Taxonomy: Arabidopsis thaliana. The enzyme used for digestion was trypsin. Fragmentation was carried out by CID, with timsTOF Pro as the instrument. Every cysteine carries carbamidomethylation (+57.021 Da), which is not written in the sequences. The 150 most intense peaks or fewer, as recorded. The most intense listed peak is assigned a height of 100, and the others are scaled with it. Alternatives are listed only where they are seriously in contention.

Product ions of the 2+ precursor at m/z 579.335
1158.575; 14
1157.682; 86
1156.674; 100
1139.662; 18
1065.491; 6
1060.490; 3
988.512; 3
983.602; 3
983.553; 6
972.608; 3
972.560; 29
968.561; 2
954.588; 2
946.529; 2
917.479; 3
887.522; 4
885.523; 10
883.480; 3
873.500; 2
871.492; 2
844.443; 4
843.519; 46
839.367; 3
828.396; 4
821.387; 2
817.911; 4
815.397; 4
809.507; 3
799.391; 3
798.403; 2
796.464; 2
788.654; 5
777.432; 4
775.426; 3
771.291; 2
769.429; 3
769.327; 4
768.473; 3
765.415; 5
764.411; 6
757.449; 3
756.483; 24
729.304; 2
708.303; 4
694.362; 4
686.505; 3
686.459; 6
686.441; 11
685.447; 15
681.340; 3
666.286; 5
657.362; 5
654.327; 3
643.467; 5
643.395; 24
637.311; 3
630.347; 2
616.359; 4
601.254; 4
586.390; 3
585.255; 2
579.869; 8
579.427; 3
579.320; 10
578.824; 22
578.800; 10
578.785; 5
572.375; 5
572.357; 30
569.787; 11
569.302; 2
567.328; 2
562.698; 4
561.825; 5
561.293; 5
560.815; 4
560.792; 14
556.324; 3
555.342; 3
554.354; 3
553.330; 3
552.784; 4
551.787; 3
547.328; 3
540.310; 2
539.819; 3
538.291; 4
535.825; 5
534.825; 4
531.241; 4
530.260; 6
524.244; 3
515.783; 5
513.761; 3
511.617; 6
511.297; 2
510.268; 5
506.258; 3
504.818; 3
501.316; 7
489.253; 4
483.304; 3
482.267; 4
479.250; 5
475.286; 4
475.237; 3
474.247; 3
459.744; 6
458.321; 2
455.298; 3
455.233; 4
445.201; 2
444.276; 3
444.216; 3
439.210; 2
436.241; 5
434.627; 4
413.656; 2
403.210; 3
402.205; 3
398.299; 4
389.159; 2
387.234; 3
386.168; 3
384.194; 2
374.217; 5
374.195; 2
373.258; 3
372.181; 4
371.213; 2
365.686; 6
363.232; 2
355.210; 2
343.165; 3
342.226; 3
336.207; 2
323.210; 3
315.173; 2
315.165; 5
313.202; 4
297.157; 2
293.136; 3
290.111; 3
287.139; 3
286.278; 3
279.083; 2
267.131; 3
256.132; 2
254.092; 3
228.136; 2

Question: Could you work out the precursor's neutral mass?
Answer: By the relation M = (m/z − 1.00728) × 2, M is 1156.655 Da.

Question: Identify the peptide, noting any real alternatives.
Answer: GKESAIAQVVR
Probability: 99%
Other candidates: none

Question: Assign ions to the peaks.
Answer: 297.157 b3-H2O, 315.165 b3, 373.258 y3, 384.194 b4-H2O, 402.205 b4, 455.233 b5-H2O, 501.316 y4, 555.342 y5-NH3, 569.302 b6-NH3, 572.357 y5, 657.362 b7, 685.447 y6, 756.483 y7, 843.519 y8, 972.560 y9, 983.553 b10, 1157.682 precursor